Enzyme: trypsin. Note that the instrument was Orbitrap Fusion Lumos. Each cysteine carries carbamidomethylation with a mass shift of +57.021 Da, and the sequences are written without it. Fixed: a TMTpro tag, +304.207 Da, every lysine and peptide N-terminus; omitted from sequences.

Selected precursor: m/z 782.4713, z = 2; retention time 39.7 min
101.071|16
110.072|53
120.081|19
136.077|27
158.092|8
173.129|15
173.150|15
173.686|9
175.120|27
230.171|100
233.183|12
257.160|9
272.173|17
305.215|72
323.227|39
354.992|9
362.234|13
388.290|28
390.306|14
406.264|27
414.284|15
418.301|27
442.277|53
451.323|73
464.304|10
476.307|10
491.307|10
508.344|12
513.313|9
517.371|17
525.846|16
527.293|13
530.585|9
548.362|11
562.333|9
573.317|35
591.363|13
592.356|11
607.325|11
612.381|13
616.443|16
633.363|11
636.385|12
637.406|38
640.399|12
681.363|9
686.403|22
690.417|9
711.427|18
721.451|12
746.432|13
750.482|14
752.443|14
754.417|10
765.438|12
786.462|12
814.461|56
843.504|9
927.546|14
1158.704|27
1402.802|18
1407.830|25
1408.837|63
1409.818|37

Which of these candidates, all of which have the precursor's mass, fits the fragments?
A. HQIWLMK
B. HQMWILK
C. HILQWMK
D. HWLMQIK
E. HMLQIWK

Option: E; peptide: HMLQIWK. The counts of b and y ions that match are 2 for A, 2 for B, 2 for C, 2 for D and 8 for E.

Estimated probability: 0.99
Peak labels: 451.323 y1 | 305.215 whole tag | 814.461 b4 | 110.072 immonium H | 442.277 b1 | 637.406 y2 | 573.317 b2 | 686.403 b3 | 101.071 immonium Q | 414.284 a1 | 927.546 b5 | 750.482 y3 | 786.462 a4